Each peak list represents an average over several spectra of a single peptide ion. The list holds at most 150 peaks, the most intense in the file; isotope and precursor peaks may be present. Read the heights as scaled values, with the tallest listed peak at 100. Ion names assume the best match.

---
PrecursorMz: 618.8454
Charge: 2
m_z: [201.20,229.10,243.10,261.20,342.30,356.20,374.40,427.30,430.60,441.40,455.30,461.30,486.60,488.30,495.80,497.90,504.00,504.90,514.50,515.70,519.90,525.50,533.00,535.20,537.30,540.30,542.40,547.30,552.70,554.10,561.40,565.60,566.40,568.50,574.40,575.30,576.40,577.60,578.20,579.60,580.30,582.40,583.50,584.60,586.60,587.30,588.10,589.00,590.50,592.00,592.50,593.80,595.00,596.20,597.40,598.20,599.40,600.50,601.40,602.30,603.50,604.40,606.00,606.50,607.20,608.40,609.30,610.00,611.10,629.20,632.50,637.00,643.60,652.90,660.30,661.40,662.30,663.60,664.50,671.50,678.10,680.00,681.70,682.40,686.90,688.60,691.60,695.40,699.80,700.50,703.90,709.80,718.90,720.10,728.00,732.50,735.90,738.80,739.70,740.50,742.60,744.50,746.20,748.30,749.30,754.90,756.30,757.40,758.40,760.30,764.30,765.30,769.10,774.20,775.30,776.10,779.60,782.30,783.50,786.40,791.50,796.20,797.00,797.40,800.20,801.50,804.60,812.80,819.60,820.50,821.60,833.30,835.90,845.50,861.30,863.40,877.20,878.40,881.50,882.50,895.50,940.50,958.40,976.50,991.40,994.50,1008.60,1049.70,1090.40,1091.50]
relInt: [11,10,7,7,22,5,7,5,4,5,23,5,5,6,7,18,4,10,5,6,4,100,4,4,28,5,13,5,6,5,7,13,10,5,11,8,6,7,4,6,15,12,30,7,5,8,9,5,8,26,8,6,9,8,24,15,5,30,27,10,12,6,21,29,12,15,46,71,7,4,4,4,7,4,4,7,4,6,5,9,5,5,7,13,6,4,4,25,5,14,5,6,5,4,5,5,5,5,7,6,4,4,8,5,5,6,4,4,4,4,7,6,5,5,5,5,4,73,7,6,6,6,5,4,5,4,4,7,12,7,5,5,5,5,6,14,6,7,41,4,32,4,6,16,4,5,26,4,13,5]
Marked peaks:
m/z 782.30: y7+
m/z 610.00: prec-H2O++
m/z 895.50: y8+
m/z 537.30: y4+
m/z 1008.60: y9+
m/z 695.40: y6+
m/z 455.30: b4+
m/z 342.30: b3+
m/z 976.50: b9+
m/z 608.40: y5+
m/z 863.40: b8+
m/z 700.50: b7+
m/z 542.40: b5+
m/z 682.40: b7-H2O+
m/z 201.20: a2+
m/z 229.10: b2+
m/z 504.90: y9++
m/z 261.20: y2+
m/z 356.20: y3-H2O+
m/z 427.30: a4+
m/z 845.50: b8-H2O+
ID: DILLSSAYLNK, 0.99
Mods: none; Elemental formula: C56H93N13O18; Share of listed intensity explained: 28%; Bonds covered: 8 of 10; Protein: Uncharacterized protein C7D4.13c (SPAC7D4.13c, O14268); Taxon: Schizosaccharomyces pombe; Residues whose order the peaks leave open: D1-I2, N10-K11

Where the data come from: The sample is from Schizosaccharomyces pombe. The experiment used CID for fragmentation. Low-resolution MS/MS; allow 0.5 m/z on fragment masses.